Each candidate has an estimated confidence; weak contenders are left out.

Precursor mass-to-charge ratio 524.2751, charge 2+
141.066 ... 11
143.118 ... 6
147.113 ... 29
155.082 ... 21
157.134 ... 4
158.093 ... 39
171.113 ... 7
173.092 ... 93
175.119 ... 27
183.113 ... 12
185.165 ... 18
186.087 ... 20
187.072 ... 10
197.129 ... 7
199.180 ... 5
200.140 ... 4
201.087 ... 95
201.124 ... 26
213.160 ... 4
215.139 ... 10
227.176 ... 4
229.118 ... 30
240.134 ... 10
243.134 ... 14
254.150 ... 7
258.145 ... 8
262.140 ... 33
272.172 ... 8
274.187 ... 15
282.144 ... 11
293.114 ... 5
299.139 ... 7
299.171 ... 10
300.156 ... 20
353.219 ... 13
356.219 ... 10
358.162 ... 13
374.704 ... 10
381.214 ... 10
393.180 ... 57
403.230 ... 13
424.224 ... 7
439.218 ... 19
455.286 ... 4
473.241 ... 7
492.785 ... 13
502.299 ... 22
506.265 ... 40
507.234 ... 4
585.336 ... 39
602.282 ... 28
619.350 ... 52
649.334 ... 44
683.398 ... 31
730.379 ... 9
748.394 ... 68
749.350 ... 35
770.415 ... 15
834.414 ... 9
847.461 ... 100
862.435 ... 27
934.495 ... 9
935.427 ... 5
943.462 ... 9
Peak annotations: y1 (147.113); y2 (262.140); y3 (393.180); y4 (506.265); y5 (619.350); y6 (748.394); y7 (847.461); b2 (201.087); b3 (300.156); y6-H2O (730.379); b3-H2O (282.144); a2 (173.092); int LI-CO (199.180); int EV-CO (201.124); int EL-CO (215.139); int LI (227.176); int EV (229.118); int EL (243.134); int ELI (356.219); int EVE (358.162); int VELI (455.286); int LIMD (473.241)
Possible peptides:
- AEVELIMDK - 0.99
Modified residues: none
Elemental formula: C45H78N10O16S
Explained intensity: 54%
Bonds covered: 7 of 8

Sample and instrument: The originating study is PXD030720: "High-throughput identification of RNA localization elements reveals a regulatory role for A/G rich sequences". Derived from Mus musculus. Desthiobiotinylated in vitro transcribed RNA probes on streptavidin beads incubated with differentiated CAD or N2a cell lysate; eluates TCA-precipitated, microwave-assisted trypsin digestion; nanoAcquity UPLC with Q Exactive, HCD; MaxQuant label-free. Experimental condition: material: RNA pull-down eluate from differentiated neuronal cell lysate; extract: desthiobiotinylated RNA affinity purification. The sample was digested using trypsin. The experiment used Q Exactive HF as its mass spectrometer. Multiply charged fragments may be listed at their singly charged m/z, since the data were charge-deconvoluted.